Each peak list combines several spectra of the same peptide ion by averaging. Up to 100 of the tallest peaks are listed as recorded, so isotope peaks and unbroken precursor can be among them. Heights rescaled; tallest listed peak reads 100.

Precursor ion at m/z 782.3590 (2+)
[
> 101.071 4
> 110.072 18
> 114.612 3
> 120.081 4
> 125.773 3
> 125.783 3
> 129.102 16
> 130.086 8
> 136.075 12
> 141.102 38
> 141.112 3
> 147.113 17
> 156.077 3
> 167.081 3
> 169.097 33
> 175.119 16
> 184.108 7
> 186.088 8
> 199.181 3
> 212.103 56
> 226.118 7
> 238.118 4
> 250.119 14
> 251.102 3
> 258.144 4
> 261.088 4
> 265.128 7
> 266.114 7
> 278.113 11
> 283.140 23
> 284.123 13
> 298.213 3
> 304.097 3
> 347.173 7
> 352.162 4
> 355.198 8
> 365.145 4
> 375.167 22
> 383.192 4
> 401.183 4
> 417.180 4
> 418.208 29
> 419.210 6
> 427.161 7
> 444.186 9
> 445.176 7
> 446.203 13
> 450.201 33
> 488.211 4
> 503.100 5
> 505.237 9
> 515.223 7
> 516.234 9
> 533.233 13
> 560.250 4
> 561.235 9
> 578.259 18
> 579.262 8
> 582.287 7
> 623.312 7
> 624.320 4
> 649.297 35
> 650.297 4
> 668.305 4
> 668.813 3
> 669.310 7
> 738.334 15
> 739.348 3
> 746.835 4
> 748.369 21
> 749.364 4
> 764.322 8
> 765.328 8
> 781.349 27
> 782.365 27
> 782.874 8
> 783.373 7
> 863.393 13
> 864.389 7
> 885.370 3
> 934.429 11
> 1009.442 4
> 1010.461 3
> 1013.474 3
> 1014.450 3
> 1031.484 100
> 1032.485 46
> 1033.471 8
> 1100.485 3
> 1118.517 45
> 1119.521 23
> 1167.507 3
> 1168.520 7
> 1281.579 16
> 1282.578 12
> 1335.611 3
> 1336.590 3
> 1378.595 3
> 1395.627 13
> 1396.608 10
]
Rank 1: APNYSPADVAQCEK(pam) (almost certain)
Calculated mass: 1562.7035 Da
Matched intensity: 73%
Bond coverage: 11 of 13
Protein match: Phospho-2-dehydro-3-deoxyheptonate aldolase, Tyr-sensitive (aroF, P00888)
Taxon: Escherichia coli
Annotated peaks: 101.071 immonium Q, 136.075 immonium Y, 141.102 a2, 169.097 b2, 184.108 internal PN-CO, 212.103 internal PN, 250.119 internal NY-CO, 251.102 internal YS, 265.128 b3-H2O, 266.114 b3-NH3, 278.113 internal NY, 283.140 b3, 284.123 internal PAD, 365.145 internal NYS, 375.167 internal PNY, 383.192 internal PADV, 418.208 a4, 419.210 a4+i, 446.203 b4, 450.201 y3, 505.237 a5, 515.223 b5-H2O, 533.233 b5, 560.250 y4-H2O, 561.235 y4-NH3, 578.259 y4, 579.262 y4+i, 582.287 internal PADVAQ, 649.297 y5, 650.297 y5+i, 738.334 y13-NH3^2, 746.835 y13^2, 748.369 y6, 749.364 y6+i, 782.365 prec^2, 782.874 prec^2+i, 783.373 prec^2+2i, 863.393 y7, 864.389 y7+i, 934.429 y8, 1013.474 y9-H2O, 1014.450 y9-NH3, 1031.484 y9, 1032.485 y9+i, 1118.517 y10, 1119.521 y10+i, 1281.579 y11, 1282.578 y11+i, 1378.595 y12-NH3, 1395.627 y12, 1396.608 y12+i

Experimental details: Taxon: Escherichia coli. Fragmentation technique: HCD.